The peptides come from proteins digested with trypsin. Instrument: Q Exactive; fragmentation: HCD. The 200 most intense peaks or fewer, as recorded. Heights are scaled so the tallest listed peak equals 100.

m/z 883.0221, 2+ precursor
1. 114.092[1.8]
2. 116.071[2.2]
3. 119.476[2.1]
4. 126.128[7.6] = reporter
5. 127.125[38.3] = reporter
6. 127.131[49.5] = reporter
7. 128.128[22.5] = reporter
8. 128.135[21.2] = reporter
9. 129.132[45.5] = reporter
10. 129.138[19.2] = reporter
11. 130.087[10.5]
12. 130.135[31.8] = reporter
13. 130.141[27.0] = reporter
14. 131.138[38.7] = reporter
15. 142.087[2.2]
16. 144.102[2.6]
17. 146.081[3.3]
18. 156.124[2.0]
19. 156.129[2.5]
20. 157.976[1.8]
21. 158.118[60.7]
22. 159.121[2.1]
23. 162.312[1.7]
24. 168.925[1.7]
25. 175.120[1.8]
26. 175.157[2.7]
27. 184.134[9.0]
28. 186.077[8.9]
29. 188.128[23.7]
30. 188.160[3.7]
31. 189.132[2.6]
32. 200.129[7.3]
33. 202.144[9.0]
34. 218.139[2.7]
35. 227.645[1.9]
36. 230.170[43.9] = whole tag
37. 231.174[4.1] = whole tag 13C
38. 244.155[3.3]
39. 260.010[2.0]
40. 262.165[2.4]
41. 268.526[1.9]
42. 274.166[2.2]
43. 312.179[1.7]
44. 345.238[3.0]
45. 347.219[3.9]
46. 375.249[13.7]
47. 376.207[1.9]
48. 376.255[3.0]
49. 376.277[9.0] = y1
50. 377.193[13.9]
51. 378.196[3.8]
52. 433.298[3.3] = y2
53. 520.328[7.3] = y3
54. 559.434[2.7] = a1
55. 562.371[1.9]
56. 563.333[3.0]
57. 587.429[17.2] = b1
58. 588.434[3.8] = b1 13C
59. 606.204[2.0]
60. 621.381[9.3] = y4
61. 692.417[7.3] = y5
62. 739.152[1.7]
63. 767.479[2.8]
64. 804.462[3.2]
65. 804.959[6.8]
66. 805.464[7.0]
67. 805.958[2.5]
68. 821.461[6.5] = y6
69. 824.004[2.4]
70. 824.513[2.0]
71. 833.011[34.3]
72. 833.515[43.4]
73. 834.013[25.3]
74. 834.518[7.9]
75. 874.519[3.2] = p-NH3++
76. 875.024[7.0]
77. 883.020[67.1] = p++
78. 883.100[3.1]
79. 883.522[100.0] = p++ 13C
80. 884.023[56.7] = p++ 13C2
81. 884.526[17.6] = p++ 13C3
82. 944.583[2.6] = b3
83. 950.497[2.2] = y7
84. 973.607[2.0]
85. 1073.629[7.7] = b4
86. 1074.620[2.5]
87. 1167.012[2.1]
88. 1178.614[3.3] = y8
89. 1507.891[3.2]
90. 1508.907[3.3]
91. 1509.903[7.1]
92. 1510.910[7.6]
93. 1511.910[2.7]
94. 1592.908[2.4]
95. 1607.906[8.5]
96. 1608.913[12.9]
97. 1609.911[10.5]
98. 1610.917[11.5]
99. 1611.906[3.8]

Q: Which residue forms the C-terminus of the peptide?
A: Lysine (K)

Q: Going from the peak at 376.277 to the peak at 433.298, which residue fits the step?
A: Spacing 57.021 -> glycine (G), residue mass 57.021.

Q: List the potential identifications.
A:
#1 (+229.16)-K(+229.16)K(+100.02)EEATSGK(+229.16) - 90%

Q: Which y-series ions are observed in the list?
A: y1, y2, y3, y4, y5, y6, y7 and y8.

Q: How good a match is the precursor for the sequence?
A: The mass error is +3.3 ppm, as the calculated m/z is 883.0192.

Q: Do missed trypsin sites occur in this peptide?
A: Missed sites: 1, after K1.